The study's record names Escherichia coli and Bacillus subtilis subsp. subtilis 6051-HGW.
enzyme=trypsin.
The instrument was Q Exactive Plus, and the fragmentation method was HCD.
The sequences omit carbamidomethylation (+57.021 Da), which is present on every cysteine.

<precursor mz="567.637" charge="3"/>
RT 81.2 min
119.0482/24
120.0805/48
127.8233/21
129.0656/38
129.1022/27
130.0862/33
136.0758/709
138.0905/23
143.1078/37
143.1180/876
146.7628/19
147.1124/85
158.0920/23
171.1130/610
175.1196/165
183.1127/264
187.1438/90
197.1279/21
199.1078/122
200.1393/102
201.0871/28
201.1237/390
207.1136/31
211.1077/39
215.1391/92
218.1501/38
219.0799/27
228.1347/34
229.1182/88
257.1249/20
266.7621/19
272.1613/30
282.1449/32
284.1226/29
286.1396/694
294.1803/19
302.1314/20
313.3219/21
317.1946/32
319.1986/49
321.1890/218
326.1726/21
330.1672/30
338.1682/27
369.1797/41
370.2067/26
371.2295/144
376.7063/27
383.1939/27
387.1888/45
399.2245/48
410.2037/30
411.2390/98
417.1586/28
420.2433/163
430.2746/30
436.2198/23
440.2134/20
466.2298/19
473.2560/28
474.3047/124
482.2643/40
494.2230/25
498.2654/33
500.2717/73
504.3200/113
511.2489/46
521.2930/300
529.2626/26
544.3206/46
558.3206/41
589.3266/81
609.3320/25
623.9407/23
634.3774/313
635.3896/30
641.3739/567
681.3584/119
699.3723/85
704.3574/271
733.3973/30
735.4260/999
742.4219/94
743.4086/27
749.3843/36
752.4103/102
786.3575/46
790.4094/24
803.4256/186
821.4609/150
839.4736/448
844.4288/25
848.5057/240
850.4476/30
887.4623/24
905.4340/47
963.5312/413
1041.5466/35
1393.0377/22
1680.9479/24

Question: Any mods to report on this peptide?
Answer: No reportable modification.

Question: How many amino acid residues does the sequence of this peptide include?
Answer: Residues: 16.

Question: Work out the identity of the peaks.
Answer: 136.08 imm. Y | 641.37 y6 | 839.47 y8 | 321.19 y6++ | 175.12 y1 | 420.24 y8++ | 821.46 y8-H2O | 681.36 b7-H2O | 200.14 a2 | 411.24 y8-H2O++ | 742.42 y7 | 699.37 b7 | 511.25 b5-H2O | 544.32 y5 | 211.11 b2-NH3 | 1041.55 y10-H2O | 228.13 b2 | 317.19 y3 | 282.14 b3-NH3 | 272.16 TIG internal | 430.27 y4 | 410.20 b4-H2O | 370.21 NLAA internal | 529.26 b5 | 844.43 b8-H2O | 158.09 y1-NH3

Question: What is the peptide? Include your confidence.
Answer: {"QVAETIGYPTPNLAAR": "99%"}
Apparently also in the isolation window: GLDITITTTAK, 2+, precursor 567.33. Ions: 147.11 y1 | 171.11 b2 | 218.15 y2 | 286.14 b3 | 319.20 y3 | 399.22 b4 | 500.27 b5 | 521.29 y5 | 634.38 y6 | 735.43 y7 | 848.51 y8 | 963.53 y9